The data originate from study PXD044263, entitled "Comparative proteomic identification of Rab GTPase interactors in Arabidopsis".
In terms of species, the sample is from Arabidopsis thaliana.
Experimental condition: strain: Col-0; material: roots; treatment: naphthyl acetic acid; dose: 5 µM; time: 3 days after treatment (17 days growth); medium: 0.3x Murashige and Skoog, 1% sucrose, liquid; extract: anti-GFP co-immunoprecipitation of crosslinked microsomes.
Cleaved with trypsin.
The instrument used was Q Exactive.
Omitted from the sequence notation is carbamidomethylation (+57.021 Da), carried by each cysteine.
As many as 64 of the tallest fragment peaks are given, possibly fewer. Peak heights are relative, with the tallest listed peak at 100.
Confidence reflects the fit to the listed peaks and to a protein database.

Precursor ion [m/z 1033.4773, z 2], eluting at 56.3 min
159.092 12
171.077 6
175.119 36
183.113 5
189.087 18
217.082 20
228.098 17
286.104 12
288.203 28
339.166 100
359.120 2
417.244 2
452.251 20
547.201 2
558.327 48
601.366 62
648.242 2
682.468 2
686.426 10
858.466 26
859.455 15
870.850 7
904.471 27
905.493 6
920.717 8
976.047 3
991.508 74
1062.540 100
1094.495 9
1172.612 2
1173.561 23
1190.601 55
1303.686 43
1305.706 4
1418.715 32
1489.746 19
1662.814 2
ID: SESTGDADLQASSTDALELR
Estimated confidence: 99%
Calculated mass: 2064.9447 Da
Bond coverage: 12 of 19
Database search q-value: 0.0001
Precursor neutral mass: 2064.940 Da
Ion assignments: 175.119 y1, 288.203 y2, 417.244 y3, 601.366 y5, 904.471 y8, 991.508 y9, 1062.540 y10, 1190.601 y11, 1303.686 y12, 1418.715 y13, 1489.746 y14, 217.082 b2, 648.242 b7, 1173.561 y11-17, 286.104 b3-18, 189.087 a2, 359.120 internal GDAD